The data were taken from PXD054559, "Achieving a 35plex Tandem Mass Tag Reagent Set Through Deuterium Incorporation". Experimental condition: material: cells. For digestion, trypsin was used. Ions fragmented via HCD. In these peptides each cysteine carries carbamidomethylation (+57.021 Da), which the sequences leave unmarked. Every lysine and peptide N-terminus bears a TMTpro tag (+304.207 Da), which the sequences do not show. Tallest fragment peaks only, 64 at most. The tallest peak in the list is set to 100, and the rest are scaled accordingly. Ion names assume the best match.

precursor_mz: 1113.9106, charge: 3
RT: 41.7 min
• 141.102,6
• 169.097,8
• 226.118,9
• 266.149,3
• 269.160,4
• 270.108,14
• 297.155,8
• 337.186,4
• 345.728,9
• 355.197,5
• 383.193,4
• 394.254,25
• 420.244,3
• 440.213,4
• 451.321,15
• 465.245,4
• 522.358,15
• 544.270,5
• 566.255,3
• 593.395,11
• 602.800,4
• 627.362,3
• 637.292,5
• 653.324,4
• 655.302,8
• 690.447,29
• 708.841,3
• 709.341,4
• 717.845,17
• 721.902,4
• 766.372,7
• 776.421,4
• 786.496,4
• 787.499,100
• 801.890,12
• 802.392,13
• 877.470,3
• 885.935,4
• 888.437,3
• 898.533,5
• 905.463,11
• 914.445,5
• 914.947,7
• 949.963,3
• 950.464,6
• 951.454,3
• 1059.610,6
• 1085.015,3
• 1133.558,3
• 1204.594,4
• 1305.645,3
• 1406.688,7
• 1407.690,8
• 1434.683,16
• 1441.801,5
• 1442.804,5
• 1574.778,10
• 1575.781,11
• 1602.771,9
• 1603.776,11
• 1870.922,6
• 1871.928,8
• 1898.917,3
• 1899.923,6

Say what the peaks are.
451.32 [y1]; 522.36 [y2]; 593.40 [y3]; 690.45 [y4]; 345.73 [y4 2+]; 787.50 [y5]; 394.25 [y5 2+]; 1059.61 [y8]; 1441.80 [y12]; 420.24 [b1]; 776.42 [b4]; 905.46 [b5]; 1133.56 [b7]; 1204.59 [b8]; 602.80 [b8 2+]; 1305.65 [b9]; 653.32 [b9 2+]; 1434.68 [b10]; 717.85 [b10 2+]; 766.37 [b11 2+]; 1602.77 [b12]; 801.89 [b12 2+]; 885.94 [b14 2+]; 914.45 [b15 2+]; 1898.92 [b16]; 949.96 [b16 2+]; 898.53 [y6-NH3]; 888.44 [b5-NH3]; 708.84 [b10-H2O 2+]; 877.47 [a5]; 1406.69 [a10]; 1574.78 [a12]; 1870.92 [a16]; 141.10 [internal-PA-CO]; 169.10 [internal-PA]; 226.12 [internal-QP]; 266.15 [internal-PAP]; 270.11 [internal-PGD]; 297.16 [internal-APAG]; 337.19 [internal-PAPA]; 383.19 [internal-PGDL]; 440.21 [internal-PGDLG]; 465.25 [internal-PAPAGA]; 709.34 [b10-H2O 2+ 13C]; 802.39 [b12 2+ 13C]; 914.95 [b15 2+ 13C]; 950.46 [b16 2+ 13C]; 1407.69 [a10 13C]; 1442.80 [y12 13C]; 1575.78 [a12 13C]; 1603.78 [b12 13C]; 1871.93 [a16 13C]; 1899.92 [b16 13C]

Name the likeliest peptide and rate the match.
DRAEEPMATEPAPAGAPGDLGSQPPAAK, 99%